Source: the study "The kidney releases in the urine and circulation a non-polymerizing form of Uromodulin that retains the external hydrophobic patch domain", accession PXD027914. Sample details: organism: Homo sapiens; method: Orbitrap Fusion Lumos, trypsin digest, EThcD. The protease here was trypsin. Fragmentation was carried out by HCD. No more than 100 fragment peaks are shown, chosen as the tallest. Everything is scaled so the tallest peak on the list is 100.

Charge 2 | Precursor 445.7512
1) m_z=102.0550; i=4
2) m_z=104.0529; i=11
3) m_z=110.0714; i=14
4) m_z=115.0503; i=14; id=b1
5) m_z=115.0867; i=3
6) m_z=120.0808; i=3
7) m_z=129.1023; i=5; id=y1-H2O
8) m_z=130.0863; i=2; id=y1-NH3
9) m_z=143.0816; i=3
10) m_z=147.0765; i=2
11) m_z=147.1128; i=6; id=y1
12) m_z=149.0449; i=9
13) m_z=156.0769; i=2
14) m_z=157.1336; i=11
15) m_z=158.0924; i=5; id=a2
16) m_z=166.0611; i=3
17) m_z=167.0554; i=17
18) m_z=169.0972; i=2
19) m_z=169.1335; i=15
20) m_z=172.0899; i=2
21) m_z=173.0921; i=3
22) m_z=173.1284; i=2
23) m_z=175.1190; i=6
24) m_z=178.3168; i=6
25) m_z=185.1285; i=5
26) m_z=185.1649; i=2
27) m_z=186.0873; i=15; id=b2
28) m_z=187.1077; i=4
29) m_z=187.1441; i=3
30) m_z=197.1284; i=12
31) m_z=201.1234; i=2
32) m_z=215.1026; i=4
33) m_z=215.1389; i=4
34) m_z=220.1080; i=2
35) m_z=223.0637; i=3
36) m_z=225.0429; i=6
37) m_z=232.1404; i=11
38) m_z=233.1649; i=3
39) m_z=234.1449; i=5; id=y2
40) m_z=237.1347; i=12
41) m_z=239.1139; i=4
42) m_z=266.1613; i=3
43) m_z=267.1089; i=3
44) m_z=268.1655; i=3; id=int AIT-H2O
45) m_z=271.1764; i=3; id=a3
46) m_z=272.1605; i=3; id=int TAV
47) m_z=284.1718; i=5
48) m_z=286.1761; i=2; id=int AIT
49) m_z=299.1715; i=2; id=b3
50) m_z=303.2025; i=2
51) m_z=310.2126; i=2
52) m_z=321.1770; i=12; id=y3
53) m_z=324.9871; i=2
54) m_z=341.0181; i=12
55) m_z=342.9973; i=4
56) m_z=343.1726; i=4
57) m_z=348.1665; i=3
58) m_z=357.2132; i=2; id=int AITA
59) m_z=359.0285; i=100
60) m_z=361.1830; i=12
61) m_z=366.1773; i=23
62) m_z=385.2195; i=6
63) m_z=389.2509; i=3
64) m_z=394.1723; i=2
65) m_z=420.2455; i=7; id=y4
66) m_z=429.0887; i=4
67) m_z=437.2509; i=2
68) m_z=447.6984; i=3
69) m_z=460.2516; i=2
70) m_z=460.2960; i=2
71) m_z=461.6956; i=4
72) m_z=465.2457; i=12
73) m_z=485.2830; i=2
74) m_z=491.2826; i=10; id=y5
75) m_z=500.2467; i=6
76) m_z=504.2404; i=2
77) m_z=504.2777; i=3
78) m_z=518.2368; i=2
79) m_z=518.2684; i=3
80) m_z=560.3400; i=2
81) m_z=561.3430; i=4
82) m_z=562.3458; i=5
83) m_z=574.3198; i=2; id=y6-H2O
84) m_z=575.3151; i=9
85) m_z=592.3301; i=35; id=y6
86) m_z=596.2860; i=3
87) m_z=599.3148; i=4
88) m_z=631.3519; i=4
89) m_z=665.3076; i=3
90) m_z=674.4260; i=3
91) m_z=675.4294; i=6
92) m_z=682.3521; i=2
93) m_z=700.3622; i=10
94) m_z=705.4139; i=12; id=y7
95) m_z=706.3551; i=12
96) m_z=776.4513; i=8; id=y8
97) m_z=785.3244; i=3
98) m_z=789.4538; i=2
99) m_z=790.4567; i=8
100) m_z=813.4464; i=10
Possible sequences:
#1 (carb)-AAITAVSSK [fairly confident]
Modifications: carbamylation on the N-terminus; Calculated monoisotopic mass: 889.4869 Da; Precursor error: +1.1 ppm; Explained intensity: 23%; Cleavages seen: 8 of 8; Measured neutral mass: 889.488 Da; Order not shown by the fragments: none